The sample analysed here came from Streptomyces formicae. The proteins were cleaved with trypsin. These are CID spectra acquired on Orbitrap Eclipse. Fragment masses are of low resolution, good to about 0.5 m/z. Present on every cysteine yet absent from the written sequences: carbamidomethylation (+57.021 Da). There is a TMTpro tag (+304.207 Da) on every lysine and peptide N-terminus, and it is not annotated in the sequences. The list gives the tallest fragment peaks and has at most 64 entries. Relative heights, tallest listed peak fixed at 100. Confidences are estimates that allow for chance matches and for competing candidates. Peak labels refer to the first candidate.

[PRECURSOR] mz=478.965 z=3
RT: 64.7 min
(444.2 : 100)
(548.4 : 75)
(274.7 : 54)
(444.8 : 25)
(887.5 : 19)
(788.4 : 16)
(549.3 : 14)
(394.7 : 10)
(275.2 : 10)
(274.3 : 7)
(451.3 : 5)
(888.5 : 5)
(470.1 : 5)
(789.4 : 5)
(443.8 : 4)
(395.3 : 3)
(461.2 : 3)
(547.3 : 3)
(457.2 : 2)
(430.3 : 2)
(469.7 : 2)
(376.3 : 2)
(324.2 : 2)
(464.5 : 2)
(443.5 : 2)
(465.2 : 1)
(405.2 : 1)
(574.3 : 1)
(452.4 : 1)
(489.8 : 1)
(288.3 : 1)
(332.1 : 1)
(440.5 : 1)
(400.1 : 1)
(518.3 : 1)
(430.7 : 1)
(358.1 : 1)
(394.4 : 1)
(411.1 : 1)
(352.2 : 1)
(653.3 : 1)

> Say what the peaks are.
451.3 = y1, 548.4 = y2, 274.7 = y2(2+), 788.4 = b5, 394.7 = b5(2+), 887.5 = b6, 444.2 = b6(2+), 452.4 = y1 13C, 549.3 = y2 13C, 789.4 = b5 13C, 888.5 = b6 13C

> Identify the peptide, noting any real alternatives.
APSIDVPK
Match probability: 0.98
Other contenders: none in contention

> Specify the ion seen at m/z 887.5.
Ion: b6. m/z: 887.5. Corresponds to the first 6 residues (APSIDV), charge 1+.